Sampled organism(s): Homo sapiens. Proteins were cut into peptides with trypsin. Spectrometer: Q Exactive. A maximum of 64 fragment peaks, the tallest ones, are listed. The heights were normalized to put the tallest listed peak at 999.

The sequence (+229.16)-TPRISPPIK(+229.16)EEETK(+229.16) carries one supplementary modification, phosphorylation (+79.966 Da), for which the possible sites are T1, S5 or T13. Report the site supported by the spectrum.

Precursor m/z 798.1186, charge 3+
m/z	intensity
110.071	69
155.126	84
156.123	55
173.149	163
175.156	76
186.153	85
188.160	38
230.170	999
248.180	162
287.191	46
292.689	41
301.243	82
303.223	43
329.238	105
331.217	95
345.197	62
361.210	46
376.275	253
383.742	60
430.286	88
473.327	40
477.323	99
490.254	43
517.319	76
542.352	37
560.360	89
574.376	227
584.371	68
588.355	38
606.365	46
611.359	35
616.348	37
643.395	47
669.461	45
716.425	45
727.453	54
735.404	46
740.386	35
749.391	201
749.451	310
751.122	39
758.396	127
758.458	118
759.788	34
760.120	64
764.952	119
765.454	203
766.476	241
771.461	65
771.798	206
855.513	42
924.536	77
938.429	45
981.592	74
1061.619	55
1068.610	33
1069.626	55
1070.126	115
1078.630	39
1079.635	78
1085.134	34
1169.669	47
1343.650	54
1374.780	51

With the modification at S5, the peptide reads (+229.16)-TPRIS(+79.97)PPIK(+229.16)EEETK(+229.16). ion(s): b3++ at 292.689, b1 at 331.217 and b3 at 584.371 | fits: S5 | does not fit: T1. ion(s): y2 at 477.323, y4 at 735.404 and b9++ at 764.952 | fits: S5 | does not fit: T13.

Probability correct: 99%
Peak identities:
- 230.170: intact tag
- 292.689: b3++
- 303.223: a1
- 331.217: b1
- 376.275: y1
- 383.742: b5-H3PO4++
- 477.323: y2
- 584.371: b3
- 588.355: y3-H2O
- 606.365: y3
- 611.359: y6++
- 616.348: int(K(+229.16)EE)
- 716.425: y8++
- 735.404: y4
- 764.952: b9++
- 765.454: precursor-H3PO4+++
- 766.476: b5-H3PO4